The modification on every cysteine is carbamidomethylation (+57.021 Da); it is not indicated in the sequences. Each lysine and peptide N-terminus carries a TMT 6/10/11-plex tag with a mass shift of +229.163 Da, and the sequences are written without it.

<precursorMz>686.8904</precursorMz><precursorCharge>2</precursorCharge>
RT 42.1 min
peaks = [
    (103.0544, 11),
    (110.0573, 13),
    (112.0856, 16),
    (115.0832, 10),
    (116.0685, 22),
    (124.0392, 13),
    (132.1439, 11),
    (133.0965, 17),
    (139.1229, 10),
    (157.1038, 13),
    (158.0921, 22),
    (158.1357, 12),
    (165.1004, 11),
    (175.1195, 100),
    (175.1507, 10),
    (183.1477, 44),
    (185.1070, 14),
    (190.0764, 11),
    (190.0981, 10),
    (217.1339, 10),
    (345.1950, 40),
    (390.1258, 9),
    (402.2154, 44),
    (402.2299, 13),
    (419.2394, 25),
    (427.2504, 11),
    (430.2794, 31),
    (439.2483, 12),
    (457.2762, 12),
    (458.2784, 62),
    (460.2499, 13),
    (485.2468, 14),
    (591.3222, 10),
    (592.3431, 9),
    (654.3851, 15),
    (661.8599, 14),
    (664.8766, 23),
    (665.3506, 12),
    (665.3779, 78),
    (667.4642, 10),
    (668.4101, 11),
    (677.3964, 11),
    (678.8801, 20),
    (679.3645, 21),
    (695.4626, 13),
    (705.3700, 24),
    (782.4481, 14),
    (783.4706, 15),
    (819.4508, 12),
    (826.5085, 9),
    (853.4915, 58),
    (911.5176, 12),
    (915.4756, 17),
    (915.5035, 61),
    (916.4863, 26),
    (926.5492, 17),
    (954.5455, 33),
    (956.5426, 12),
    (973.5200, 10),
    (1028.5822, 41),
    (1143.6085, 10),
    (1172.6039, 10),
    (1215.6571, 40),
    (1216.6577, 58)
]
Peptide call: DLPLNATPFR (confident, 99%)
Chemical formula: C60[13C]4H102N15[15N]O17; Backbone bonds with an ion: 7 of 9; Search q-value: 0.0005; From protein: Phosphoenolpyruvate carboxylase (HaLaN_30793, A0A6A0AHD8); Location: 254-263; Measured neutral mass: 1371.766 Da; Residues the ladder does not order: P3-L4, P8-F9
Identified fragments: y1 at 175.1195, b2 at 458.2784, y8 at 915.5035, b6 at 853.4915, y3-NH3 at 402.2154, y9 at 1028.5822, b1 at 345.1950, b7 at 954.5455, a2 at 430.2794, y3 at 419.2394, y6 at 705.3700, y1-NH3 at 158.0921, a7 at 926.5492, immonium R-NH3 at 112.0856, b5 at 782.4481, b4 at 668.4101, y5 at 591.3222

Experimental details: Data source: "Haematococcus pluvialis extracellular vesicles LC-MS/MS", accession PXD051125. EVs isolated from culture medium; proteins extracted with an exosome protein kit, reduced with DTT, alkylated with iodoacetamide, trypsin digested, C18 desalted, TMT labelled, HPLC fractionated, LC-MS/MS, MaxQuant. Sample details: organism: Haematococcus pluvialis; material: extracellular vesicles from culture medium; treatment: high light (350 µmol/m2/s) and sodium acetate (45 mM) stress; extract: exosome protein extraction kit, tryptic peptides; method: TMT labelling, HPLC fractionation, LC-MS/MS. Protease: trypsin.